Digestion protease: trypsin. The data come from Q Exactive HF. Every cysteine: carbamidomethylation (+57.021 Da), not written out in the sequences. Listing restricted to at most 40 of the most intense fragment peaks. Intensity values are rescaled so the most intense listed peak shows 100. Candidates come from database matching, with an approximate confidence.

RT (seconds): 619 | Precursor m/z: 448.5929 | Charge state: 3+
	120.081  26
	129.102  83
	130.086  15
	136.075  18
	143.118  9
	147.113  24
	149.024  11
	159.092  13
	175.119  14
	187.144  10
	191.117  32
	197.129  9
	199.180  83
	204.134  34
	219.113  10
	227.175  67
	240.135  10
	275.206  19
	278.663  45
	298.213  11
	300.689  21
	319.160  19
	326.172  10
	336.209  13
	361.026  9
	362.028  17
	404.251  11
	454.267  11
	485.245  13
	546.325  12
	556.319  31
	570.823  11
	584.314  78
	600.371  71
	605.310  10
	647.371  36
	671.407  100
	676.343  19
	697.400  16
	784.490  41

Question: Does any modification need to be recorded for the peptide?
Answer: No modifications to list.

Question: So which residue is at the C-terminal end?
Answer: Lysine [K].

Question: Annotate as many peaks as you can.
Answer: 147.113 y1 +K | 204.134 y2 +G | 319.160 y3 +D | 546.325 y5 +VK | 647.371 y6 +T | 485.245 b5 | 584.314 b6 +V | 697.400 b7 +I | 570.823 b11^2+ | 130.086 y1-NH3 | 129.102 a2 | 556.319 a6

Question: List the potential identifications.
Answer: VGRDGVITVKDGK [confident]